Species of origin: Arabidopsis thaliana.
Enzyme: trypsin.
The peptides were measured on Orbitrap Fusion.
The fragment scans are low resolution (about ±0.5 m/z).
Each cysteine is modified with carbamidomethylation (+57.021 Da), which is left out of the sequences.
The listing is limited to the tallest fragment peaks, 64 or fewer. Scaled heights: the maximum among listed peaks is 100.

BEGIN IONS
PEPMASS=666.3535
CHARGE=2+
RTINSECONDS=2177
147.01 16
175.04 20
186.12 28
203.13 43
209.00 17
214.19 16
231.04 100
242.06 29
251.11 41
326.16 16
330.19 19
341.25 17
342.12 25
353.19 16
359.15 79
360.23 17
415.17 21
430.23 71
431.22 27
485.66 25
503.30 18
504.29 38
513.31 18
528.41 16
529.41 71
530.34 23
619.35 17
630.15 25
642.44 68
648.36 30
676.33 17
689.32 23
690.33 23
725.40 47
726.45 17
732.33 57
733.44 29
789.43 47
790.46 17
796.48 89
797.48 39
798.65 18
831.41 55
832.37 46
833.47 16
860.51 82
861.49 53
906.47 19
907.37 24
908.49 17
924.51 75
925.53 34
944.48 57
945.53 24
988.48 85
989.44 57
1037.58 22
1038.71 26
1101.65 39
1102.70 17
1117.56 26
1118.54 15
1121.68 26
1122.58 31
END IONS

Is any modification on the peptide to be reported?
Yes, the peptide has oxidation on M6.

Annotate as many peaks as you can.
175.04	y(1)
359.15	y(3)
430.23	y(4)
529.41	y(5)
642.44	y(6)
789.43	y(7)
860.51	y(8)
988.48	y(9)
1101.65	y(10)
231.04	b(2)
341.25	y(3)-18
326.16	b(3)-18
203.13	a(2)
360.23	y(3)+i
431.22	y(4)+i
530.34	y(5)+i
790.46	y(7)+i
861.49	y(8)+i
989.44	y(9)+i
1102.70	y(10)+i

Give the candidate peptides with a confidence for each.
TEIQAM[+15.9949]IVAPSR, probability 99%

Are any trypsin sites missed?
There are none.